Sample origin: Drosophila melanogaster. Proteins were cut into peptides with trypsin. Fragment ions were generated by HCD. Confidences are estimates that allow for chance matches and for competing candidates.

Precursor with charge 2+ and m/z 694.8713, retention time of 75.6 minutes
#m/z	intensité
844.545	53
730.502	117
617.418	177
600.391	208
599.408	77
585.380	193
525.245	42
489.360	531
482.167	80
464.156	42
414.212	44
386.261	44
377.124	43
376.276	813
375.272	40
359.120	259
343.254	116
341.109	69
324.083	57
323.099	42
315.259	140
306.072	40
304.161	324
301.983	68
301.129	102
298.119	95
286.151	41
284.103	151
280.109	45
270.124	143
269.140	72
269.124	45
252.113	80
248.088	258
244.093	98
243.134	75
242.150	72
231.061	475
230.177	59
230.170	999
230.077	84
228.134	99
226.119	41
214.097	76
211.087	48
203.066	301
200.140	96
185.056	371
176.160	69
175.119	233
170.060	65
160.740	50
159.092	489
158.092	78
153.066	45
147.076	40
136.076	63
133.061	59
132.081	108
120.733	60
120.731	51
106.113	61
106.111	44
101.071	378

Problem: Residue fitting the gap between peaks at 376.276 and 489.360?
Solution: Observed difference: 113.084. Matching residue: leucine or isoleucine (L/I). Residue mass: 113.084.

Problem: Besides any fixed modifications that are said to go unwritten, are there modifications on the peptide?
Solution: Yes. Modification entry: a TMT 6/10/11-plex tag on K9.

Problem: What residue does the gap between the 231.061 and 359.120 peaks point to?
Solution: Subtraction gives 128.059, which matches the residue mass of glutamine (Q) (128.059).

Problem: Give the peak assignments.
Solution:
101.071 immonium Q
159.092 immonium W
203.066 a2
230.170 intact tag
231.061 b2
341.109 b3-H2O
359.120 b3
376.276 y1
414.212 internal WNL
489.360 y2
599.408 y3-H2O
600.391 y3-NH3
617.418 y3
730.502 y4
844.545 y5

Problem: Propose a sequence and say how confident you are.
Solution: DDQWNLQIK(tmt) [firm, 99%]

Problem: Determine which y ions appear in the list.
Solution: y1, y2, y3, y4 and y5.

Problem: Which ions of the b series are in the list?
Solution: b2 and b3.